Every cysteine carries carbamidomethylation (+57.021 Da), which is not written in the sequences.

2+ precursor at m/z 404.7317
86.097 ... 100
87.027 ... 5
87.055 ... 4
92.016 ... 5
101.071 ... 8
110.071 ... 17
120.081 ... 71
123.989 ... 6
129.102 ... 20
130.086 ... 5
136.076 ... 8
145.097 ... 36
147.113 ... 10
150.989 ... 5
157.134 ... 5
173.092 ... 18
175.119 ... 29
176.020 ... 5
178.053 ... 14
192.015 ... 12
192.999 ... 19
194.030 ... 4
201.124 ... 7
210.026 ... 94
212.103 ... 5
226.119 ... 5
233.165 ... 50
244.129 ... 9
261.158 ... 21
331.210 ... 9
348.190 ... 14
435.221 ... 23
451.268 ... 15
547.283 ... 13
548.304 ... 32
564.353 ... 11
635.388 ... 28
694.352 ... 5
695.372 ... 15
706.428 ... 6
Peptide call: LFLSSNK
How sure: 0.99
Alternatives: n/a
Explained intensity: 50%
Cleavages seen: 6 of 6
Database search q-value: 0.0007
Neutral mass: 807.449 Da
Order not shown by the fragments: none
Peak annotations:
mz,ion
86.10,imm L/I
120.08,imm F
233.17,a2
548.30,b5
435.22,y4
261.16,b2
129.10,y1-H2O
695.37,y6
348.19,y3
147.11,y1
244.13,y2-NH3
201.12,internal-LS
130.09,y1-NH3
87.06,imm N

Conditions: The sample comes from Bombyx mori. The sample: material: whole animal; time: egg, freshly laid (white); stage: egg. Protein digestion was performed with trypsin. MS/MS on Orbitrap Exploris 480, fragmentation by HCD.